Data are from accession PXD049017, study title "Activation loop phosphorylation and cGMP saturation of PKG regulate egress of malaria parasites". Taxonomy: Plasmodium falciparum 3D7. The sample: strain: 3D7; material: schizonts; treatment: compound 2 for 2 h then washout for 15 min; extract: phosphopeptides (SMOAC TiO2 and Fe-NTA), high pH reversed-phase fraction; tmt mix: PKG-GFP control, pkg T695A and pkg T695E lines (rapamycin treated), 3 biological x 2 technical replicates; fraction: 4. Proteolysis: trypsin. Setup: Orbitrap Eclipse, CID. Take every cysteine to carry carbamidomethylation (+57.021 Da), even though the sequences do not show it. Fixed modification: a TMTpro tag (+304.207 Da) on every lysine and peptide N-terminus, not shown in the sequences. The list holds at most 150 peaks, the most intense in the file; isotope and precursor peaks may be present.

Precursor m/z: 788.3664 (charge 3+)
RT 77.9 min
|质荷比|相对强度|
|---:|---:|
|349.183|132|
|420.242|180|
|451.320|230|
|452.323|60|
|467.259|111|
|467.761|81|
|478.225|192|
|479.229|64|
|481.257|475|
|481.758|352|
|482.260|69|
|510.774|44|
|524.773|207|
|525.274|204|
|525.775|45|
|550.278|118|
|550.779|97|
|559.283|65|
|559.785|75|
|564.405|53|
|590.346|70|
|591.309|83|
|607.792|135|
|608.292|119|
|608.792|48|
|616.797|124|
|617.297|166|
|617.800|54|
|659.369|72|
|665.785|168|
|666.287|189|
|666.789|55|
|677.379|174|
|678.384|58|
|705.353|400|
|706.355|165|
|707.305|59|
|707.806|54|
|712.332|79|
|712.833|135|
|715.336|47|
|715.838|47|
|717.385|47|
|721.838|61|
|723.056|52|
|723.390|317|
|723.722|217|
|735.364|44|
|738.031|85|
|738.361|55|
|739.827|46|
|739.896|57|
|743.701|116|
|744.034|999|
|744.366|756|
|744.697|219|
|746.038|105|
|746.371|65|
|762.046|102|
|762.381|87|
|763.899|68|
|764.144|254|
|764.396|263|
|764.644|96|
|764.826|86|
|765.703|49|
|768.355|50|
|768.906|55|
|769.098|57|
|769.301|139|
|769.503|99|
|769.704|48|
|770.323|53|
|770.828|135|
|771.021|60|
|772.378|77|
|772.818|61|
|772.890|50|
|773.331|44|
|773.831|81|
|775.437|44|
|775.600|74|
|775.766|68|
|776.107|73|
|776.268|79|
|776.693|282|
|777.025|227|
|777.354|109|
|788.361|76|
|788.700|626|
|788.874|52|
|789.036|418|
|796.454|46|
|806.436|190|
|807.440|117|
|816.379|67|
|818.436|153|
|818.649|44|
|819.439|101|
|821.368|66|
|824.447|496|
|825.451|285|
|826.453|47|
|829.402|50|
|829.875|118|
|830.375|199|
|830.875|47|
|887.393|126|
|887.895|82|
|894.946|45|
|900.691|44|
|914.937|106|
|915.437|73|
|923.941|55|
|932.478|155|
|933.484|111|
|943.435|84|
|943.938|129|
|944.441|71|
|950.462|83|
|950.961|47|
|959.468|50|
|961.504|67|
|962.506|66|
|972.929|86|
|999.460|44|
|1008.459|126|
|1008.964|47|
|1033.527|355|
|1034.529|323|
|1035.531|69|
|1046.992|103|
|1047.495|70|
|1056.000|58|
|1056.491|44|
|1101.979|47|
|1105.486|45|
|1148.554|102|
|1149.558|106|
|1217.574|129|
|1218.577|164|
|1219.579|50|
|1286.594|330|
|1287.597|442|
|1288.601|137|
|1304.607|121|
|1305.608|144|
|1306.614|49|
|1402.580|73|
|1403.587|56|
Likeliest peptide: DGLSFHSS(+79.97)DTNINIESSR
Confidence in the match: confident, 98%
Alternative assignments: nothing close
Chemical formula: C89[13C]7H153N26[15N]2O39P | Protein match: Sphingomyelin phosphodiesterase (PF3D7_1238600, Q8I537) | Location: 106-123 | Organism: Plasmodium falciparum | Measured neutral mass: 2362.077 Da | Order taken from the database: G2-L3, S16-R18
Assigned peaks: y(3) = 349.183; b(1) = 420.242; y(4) = 478.225; y(4) iso1 = 479.229; b(6)^2 = 481.257; b(6)^2 iso1 = 481.758; b(6)^2 iso2 = 482.260; b(7)^2 = 524.773; b(7)^2 iso1 = 525.274; b(7)^2 iso2 = 525.775; b(8)-H3PO4^2 = 559.283; b(8)-H3PO4^2 iso1 = 559.785; b(3) = 590.346; y(5) = 591.309; b(9)-H3PO4^2 = 616.797; b(9)-H3PO4^2 iso1 = 617.297; b(9)-H3PO4^2 iso2 = 617.800; b(4)-H2O = 659.369; b(9)^2 = 665.785; b(9)^2 iso1 = 666.287; b(9)^2 iso2 = 666.789; b(4) = 677.379; b(4) iso1 = 678.384; y(6) = 705.353; y(6) iso1 = 706.355; b(10)-H2O^2 = 707.305; b(10)-H2O^2 iso1 = 707.806; y(13)^2 = 770.323; b(11)^2 = 773.331; b(11)^2 iso1 = 773.831; parent^3 = 788.361; a(5) = 796.454; b(5)-H2O = 806.436; b(5)-H2O iso1 = 807.440; y(7) = 818.436; y(7) iso1 = 819.439; b(5) = 824.447; b(5) iso1 = 825.451; b(5) iso2 = 826.453; b(12)^2 = 829.875; b(12)^2 iso1 = 830.375; b(12)^2 iso2 = 830.875; y(8) = 932.478; y(8) iso1 = 933.484; b(14)^2 = 943.435; b(14)^2 iso1 = 943.938; b(14)^2 iso2 = 944.441; b(6) = 961.504; b(6) iso1 = 962.506; y(9) = 1033.527; y(9) iso1 = 1034.529; y(9) iso2 = 1035.531; y(10) = 1148.554; y(10) iso1 = 1149.558; y(11)-H3PO4 = 1217.574; y(11)-H3PO4 iso1 = 1218.577; y(11)-H3PO4 iso2 = 1219.579; y(12)-H3PO4 = 1304.607; y(12)-H3PO4 iso1 = 1305.608; y(12)-H3PO4 iso2 = 1306.614; y(12) = 1402.580; y(12) iso1 = 1403.587